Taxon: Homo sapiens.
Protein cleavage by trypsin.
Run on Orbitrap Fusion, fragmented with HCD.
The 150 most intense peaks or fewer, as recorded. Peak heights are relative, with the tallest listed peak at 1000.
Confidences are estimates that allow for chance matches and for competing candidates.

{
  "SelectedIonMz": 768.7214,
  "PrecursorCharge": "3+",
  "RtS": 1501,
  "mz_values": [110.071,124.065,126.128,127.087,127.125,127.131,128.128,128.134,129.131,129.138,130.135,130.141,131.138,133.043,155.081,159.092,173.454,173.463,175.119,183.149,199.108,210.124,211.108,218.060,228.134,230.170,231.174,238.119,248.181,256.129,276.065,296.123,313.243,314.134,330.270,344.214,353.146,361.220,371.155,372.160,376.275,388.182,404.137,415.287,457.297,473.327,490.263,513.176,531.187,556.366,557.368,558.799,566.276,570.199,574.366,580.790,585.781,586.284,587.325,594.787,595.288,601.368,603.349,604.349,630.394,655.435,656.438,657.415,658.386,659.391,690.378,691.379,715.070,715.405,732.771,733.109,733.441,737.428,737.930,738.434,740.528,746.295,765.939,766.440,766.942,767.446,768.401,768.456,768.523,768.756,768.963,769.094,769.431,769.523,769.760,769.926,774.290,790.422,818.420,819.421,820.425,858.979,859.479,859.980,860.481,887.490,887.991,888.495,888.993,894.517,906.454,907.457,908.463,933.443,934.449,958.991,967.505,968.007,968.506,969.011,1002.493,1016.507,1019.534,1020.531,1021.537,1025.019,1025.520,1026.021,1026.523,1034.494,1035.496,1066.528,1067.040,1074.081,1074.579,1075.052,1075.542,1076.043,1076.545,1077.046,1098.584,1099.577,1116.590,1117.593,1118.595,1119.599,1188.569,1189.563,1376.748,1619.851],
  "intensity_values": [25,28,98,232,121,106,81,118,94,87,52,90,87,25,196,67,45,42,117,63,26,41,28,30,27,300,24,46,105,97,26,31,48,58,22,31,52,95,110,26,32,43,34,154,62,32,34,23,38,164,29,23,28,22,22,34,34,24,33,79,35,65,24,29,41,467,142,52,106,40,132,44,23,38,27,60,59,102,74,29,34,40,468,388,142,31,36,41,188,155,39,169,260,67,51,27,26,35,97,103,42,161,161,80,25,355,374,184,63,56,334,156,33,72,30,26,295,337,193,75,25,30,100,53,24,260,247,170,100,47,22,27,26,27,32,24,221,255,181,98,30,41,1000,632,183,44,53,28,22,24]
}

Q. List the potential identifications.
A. GPTDC[Carbamidomethyl]GWGK[TMT6plex]PISESLESVR, 0.99

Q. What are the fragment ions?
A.
175.119 → y1
361.220 → y3
490.263 → y4
603.349 → y5
690.378 → y6
819.421 → y7
906.454 → y8
1019.534 → y9
1116.590 → y10
558.799 → y10++
737.428 → y11++
765.939 → y12++
858.979 → y13++
887.490 → y14++
967.505 → y15++
1025.019 → y16++
1075.542 → y17++
155.081 → b2
256.129 → b3
371.155 → b4
531.187 → b5
774.290 → b7
1188.569 → b9
594.787 → b9++
1098.584 → y10-H2O
958.991 → y15-NH3++
1016.507 → y16-NH3++
1066.528 → y17-H2O++
238.119 → b3-H2O
353.146 → b4-H2O
513.176 → b5-H2O
570.199 → b6-H2O
585.781 → b9-H2O++
228.134 → a3
746.295 → a7
199.108 → int PT
218.060 → int C[Carbamidomethyl]G
276.065 → int DC[Carbamidomethyl]
296.123 → int PTD-H2O
314.134 → int PTD
404.137 → int C[Carbamidomethyl]GW
415.287 → int GK[TMT6plex]
601.368 → int WGK[TMT6plex]
655.435 → int K[TMT6plex]PIS
658.386 → int GWGK[TMT6plex]
133.043 → imm C(cam)
159.092 → imm W
230.170 → tag ion
126.128 → reporter
127.125 → reporter
127.131 → reporter
128.128 → reporter
128.134 → reporter
129.131 → reporter
129.138 → reporter
130.135 → reporter
130.141 → reporter
131.138 → reporter
231.174 → tag ion iso1
372.160 → b4 iso1
586.284 → b9-H2O++ iso1
595.288 → b9++ iso1
656.438 → int K[TMT6plex]PIS iso1
659.391 → int GWGK[TMT6plex] iso1
691.379 → y6 iso1
737.930 → y11++ iso1
738.434 → y11++ iso2
766.440 → y12++ iso1
766.942 → y12++ iso2
767.446 → y12++ iso3
820.425 → y7 iso1
859.479 → y13++ iso1
859.980 → y13++ iso2
860.481 → y13++ iso3
887.991 → y14++ iso1
888.495 → y14++ iso2
888.993 → y14++ iso3
907.457 → y8 iso1
908.463 → y8 iso2
968.007 → y15++ iso1
968.506 → y15++ iso2
969.011 → y15++ iso3
1020.531 → y9 iso1
1021.537 → y9 iso2
1025.520 → y16++ iso1
1026.021 → y16++ iso2
1026.523 → y16++ iso3
1076.043 → y17++ iso1
1076.545 → y17++ iso2
1077.046 → y17++ iso3
1117.593 → y10 iso1
1118.595 → y10 iso2
1119.599 → y10 iso3
1189.563 → b9 iso1

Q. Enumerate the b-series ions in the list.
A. b2, b3, b4, b5, b7 and b9.